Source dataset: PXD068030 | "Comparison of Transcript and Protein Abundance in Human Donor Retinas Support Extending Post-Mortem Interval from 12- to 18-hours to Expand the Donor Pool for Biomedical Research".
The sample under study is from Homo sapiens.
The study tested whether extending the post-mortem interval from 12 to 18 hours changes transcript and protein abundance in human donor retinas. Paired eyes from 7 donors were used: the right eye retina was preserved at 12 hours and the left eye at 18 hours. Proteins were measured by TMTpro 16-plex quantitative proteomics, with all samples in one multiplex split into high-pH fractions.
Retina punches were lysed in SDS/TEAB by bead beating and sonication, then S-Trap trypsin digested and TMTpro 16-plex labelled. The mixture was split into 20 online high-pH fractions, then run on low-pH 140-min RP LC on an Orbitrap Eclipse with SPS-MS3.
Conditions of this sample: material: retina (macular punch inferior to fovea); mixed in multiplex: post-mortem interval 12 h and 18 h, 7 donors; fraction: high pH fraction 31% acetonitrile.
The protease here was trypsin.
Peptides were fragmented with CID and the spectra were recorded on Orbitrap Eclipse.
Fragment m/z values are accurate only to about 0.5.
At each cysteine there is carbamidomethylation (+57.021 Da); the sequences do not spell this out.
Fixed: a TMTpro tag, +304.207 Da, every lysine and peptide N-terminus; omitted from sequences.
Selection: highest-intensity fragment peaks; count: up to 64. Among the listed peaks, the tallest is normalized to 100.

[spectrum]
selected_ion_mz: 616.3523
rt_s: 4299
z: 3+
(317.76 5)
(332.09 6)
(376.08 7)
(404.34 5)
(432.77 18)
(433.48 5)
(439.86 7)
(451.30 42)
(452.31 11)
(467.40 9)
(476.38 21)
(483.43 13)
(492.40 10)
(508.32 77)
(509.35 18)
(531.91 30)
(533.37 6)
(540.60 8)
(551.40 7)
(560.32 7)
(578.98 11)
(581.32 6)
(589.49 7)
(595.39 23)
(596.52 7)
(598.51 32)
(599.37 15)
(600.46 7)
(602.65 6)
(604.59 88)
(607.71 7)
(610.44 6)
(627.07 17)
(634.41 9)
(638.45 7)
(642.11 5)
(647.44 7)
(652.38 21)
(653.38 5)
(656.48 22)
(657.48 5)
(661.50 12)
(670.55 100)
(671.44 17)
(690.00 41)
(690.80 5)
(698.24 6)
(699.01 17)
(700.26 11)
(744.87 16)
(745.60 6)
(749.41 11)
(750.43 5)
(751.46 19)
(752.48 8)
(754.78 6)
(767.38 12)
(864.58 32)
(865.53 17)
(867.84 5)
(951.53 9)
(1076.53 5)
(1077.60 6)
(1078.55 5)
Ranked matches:
* VSFLLSEDGSGK	high, 99%
Bond coverage: 10 of 11
Protein's organism: Homo sapiens
Peptide ends: one end was not made by the enzyme
Fragment matches:
  451.30 y1
  508.32 y2
  595.39 y3
  652.38 y4
  767.38 y5
  492.40 y7(2+)
  404.34 b1
  638.45 b3
  751.46 b4
  864.58 b5
  432.77 b5(2+)
  951.53 b6
  476.38 b6(2+)
  598.51 b8(2+)
  627.07 b9(2+)
  670.55 b10(2+)
  699.01 b11(2+)
  634.41 y4-H2O
  749.41 y5-H2O
  483.43 y7-H2O(2+)
  467.40 b6-H2O(2+)
  531.91 b7-H2O(2+)
  661.50 b10-H2O(2+)
  690.00 b11-H2O(2+)
  452.31 y1 13C
  509.35 y2 13C
  596.52 y3 13C
  653.38 y4 13C
  752.48 b4 13C
  865.53 b5 13C